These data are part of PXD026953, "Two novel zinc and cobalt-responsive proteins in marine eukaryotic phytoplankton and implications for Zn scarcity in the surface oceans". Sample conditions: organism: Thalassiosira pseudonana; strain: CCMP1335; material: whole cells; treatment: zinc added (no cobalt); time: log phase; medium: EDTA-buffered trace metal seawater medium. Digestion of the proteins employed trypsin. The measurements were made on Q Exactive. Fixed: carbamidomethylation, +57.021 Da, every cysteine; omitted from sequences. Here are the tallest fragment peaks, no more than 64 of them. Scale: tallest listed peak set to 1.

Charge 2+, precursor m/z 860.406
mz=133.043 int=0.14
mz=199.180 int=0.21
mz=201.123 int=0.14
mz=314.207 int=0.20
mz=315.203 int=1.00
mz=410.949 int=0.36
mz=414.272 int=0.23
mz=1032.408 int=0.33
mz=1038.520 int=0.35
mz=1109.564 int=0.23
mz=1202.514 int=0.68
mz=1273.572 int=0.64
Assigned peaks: y3 +PAK at 315.20 | y4 +V at 414.27 | y9 at 1038.52 | y10 +A at 1109.56 | b2 +LS at 201.12 | imm. C(cam) at 133.04
Candidate peptides:
* LSCSYAFQFSDVPAK (90%)
PTMs: only the fixed ones; Molecular formula: C78H114N18O24S; Calculated monoisotopic mass: 1718.7974 Da; Matched intensity: 46%; Cleavages seen: 5 of 14; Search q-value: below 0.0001; Protein match: Acetyl-coa carboxylase (ACC, B5YMF5); Location: 1051-1065; Neutral mass: 1718.797 Da